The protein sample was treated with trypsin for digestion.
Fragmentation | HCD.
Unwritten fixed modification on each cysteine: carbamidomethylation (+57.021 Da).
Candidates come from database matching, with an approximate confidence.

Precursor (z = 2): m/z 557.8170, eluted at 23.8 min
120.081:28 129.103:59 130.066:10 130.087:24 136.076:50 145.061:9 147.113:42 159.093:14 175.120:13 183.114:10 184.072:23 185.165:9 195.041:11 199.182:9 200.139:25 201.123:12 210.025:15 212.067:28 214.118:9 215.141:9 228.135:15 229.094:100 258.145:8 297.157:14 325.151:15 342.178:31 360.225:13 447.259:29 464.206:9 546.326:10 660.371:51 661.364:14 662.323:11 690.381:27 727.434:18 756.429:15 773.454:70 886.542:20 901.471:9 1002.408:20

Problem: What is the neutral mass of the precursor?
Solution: 1113.619 Da; that is (m/z − 1.00728) times 2.

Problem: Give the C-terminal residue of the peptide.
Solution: Lysine (K)

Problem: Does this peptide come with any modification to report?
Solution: No, none to report.

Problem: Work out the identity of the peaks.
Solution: 147.113 y1, 360.225 y3, 447.259 y4, 546.326 y5, 660.371 y6, 773.454 y7, 886.542 y8, 229.094 b2, 342.178 b3, 129.103 y1-H2O, 130.087 y1-NH3, 756.429 y7-NH3, 212.067 b2-NH3, 325.151 b3-NH3, 200.139 int. NI-CO, 214.118 int. NV, 228.135 int. NI

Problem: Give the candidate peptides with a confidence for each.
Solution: NNIINVSNVK
Match confidence: 0.99